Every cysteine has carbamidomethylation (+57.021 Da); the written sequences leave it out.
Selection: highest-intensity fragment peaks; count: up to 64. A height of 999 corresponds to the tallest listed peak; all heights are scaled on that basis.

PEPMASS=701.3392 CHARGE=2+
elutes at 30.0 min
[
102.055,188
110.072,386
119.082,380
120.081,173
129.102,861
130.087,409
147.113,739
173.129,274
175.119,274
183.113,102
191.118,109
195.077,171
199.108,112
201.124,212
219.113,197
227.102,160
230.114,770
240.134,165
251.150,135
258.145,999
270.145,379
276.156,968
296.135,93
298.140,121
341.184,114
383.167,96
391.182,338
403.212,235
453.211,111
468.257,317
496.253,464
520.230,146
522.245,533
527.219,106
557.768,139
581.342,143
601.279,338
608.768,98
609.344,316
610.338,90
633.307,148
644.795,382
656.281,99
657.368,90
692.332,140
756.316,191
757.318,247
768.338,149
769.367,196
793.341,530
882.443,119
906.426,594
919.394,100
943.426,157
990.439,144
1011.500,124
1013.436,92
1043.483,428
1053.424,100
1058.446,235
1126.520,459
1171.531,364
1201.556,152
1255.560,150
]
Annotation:
| m/z | ion |
|---|---|
| 147.113 | y1 +K |
| 276.156 | y2 +E |
| 391.182 | y3 +D |
| 520.230 | y4 +E |
| 633.307 | y5 +L |
| 793.341 | y6 +C |
| 906.426 | y7 +L |
| 1043.483 | y8 +H |
| 522.245 | y8 2+ |
| 557.768 | y9 2+ +A |
| 1201.556 | y10 +S |
| 601.279 | y10 2+ |
| 644.795 | y11 2+ +S |
| 201.124 | b2 +LS |
| 496.253 | b5 +SAH |
| 769.367 | b7 +LC |
| 882.443 | b8 +L |
| 1011.500 | b9 +E |
| 1126.520 | b10 +D |
| 1255.560 | b11 +E |
| 129.102 | y1-H2O |
| 130.087 | y1-NH3 |
| 258.145 | y2-H2O |
| 183.113 | b2-H2O |
| 270.145 | b3-H2O |
| 341.184 | b4-H2O |
| 173.129 | a2 |
| 468.257 | a5 |
| 692.332 | precursor-H2O 2+ |
| 251.150 | int HL |
| 296.135 | int SAH |
| 383.167 | int SSAH |
| 102.055 | immonium E |
| 110.072 | immonium H |
Rank 1: LSSAHLCLEDEK
Match confidence: 99%
PTMs: only the fixed ones | Elemental formula: C58H96N16O22S | Theoretical neutral mass: 1400.6606 Da | Precursor mass error: +2.3 ppm | Intensity explained: 67% | Cleavages seen: 11 of 11 | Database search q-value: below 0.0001 | Protein: FHA domain/TonB domain protein (MXAN_4867, Q1D2U8) | Protein positions: 31-42 | Organism: Myxococcus xanthus | Precursor neutral mass: 1400.664 Da

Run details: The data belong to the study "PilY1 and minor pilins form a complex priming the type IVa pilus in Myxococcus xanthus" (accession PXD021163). The sample material stems from Myxococcus xanthus DK 1622. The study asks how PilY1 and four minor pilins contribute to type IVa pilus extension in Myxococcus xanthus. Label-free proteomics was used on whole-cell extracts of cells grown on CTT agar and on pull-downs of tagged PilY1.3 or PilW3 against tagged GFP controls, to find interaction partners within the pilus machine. Sample conditions: strain: DK1622 derivative. Digested with trypsin. What were the spectra measured on? Q Exactive.